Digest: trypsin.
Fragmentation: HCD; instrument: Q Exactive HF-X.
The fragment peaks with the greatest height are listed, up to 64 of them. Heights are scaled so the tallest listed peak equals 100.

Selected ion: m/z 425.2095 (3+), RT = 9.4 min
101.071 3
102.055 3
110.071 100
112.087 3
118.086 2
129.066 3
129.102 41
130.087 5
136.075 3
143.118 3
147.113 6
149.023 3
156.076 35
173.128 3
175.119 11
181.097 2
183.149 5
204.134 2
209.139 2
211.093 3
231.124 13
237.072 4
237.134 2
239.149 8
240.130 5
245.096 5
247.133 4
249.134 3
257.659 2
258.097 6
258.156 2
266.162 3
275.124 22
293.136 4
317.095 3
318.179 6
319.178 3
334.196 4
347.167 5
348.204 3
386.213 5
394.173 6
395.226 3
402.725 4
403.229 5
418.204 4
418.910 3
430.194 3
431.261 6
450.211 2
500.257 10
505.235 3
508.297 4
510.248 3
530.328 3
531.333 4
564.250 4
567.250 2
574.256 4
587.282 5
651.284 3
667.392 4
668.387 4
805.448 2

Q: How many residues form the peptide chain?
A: Residue count: 10.

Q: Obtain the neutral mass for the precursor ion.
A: Applying (m/z − 1.00728) × 3 yields 1272.607 Da.

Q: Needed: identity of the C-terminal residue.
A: It is arginine (R).

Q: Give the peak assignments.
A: y1 +R = 175.119; y3 +QM(ox) = 450.211; y4 +N = 564.250; y5 +S = 651.284; b2 +KH = 266.162; b4 +PM(ox) = 510.248; y2-CH4SO = 258.156; y3-CH4SO = 386.213; y4-CH4SO = 500.257; b2-NH3 = 249.134; b6-NH3++ = 347.167; imm. Q = 101.071; imm. H = 110.071; imm. R-NH3 = 112.087

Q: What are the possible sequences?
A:
* KHPM(ox)LSNQM(ox)R, high

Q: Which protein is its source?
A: NADH dehydrogenase [ubiquinone] 1 beta subcomplex subunit 3-A (At2g02510, O64725), residues 20 to 29 (other genes whose proteins hold it: 3).

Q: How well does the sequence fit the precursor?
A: With a calculated m/z of 425.2095, the error comes to 0.0 ppm.

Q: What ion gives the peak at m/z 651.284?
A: m/z 651.284 represents y5, namely the last 5 residues (SNQMR), charge 1+.

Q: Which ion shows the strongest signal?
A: Peak at m/z 110.071, assigned imm. H: the immonium ion of histidine.